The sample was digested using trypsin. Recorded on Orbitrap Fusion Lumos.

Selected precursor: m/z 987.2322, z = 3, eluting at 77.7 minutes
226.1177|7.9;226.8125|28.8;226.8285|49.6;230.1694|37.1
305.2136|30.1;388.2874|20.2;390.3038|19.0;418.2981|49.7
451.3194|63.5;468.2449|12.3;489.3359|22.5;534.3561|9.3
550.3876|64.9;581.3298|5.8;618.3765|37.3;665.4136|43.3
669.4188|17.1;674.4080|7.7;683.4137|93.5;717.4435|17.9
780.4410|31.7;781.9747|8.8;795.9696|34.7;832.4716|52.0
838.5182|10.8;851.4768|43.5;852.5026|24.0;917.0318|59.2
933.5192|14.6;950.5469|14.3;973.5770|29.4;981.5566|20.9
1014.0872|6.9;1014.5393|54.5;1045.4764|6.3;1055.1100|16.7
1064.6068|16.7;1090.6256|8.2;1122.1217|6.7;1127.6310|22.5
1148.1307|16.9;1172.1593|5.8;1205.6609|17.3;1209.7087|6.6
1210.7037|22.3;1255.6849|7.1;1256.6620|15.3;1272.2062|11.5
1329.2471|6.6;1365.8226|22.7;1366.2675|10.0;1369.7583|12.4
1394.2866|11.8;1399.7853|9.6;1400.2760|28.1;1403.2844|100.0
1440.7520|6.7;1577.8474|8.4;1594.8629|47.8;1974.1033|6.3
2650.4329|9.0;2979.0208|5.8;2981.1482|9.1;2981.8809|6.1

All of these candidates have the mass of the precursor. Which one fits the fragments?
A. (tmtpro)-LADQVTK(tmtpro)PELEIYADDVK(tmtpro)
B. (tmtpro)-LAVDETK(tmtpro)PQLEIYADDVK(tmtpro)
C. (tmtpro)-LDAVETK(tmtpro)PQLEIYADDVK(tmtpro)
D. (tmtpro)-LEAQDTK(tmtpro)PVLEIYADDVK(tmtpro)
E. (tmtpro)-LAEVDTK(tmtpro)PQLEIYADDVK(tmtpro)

Option: E; peptide: (tmtpro)-LAEVDTK(tmtpro)PQLEIYADDVK(tmtpro). b and y ions matched to peaks: 19 for A, 26 for B, 25 for C, 19 for D and 28 for E.

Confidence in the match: firm
Ions assigned:
451.32: y1+
550.39: y2+
665.41: y3+
780.44: y4+
851.48: y5+
1014.54: y6+
1127.63: y7+
1256.66: y8+
1369.76: y9+
1594.86: y11+
1014.09: y12++
1064.61: y13++
1122.12: y14++
418.30: b1+
489.34: b2+
618.38: b3+
717.44: b4+
832.47: b5+
933.52: b6+
1365.82: b7+
683.41: b7++
795.97: b9++
917.03: b11++
973.58: b12++
1055.11: b13++
1090.63: b14++
1148.13: b15++
1205.66: b16++
1577.85: y11-NH3+
674.41: b7-H2O++
390.30: a1+
981.56: p-NH3+++
226.12: int PQ
468.24: int PQLE
534.36: int TK(tmtpro)
581.33: int PQLEI
305.21: whole tag